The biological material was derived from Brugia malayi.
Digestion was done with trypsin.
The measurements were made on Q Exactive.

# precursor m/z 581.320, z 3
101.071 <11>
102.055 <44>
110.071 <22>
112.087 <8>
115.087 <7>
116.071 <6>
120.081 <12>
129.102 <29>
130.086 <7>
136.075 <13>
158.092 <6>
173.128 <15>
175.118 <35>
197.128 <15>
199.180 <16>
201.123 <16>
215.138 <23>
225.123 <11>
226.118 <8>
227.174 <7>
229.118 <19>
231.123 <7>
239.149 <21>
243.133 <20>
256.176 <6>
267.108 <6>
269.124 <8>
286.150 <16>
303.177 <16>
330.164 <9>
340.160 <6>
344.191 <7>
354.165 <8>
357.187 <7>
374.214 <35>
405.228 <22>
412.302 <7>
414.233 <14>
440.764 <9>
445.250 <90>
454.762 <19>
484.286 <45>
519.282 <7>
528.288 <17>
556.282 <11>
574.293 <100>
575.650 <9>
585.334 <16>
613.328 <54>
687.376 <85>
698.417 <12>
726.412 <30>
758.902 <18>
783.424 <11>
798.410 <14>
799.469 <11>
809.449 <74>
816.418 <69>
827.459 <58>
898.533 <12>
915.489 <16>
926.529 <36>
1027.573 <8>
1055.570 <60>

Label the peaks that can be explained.
imm Q at 101.071; imm E at 102.055; imm R-NH3 at 112.087; b2-NH3++ at 120.081; y1-NH3+ at 158.092; TV-CO internal at 173.128; y1+ at 175.118; LT-H2O internal at 197.128; TV internal at 201.123; LT internal at 215.138; EL-H2O internal at 225.123; ID internal at 229.118; b2-NH3+ at 239.149; EL internal at 243.133; b2+ at 256.176; y2-NH3+ at 286.150; y2+ at 303.177; TVE internal at 330.164; y6++ at 344.191; y3-NH3+ at 357.187; y3+ at 374.214; b7-H2O++ at 405.228; b7++ at 414.233; y4+ at 445.250; b8-H2O++ at 454.762; b4+ at 484.286; b9-H2O++ at 519.282; b9++ at 528.288; y5-H2O+ at 556.282; y5+ at 574.293; a5+ at 585.334; b5+ at 613.328; y6+ at 687.376; a6+ at 698.417; b6+ at 726.412; y7-H2O+ at 798.410; a7+ at 799.469; b7-H2O+ at 809.449; y7+ at 816.418; b7+ at 827.459; a8+ at 898.533; y8+ at 915.489; b8+ at 926.529; a9+ at 1027.573; b9+ at 1055.570

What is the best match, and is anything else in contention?
VRIDELTVELEAAQR (very strong)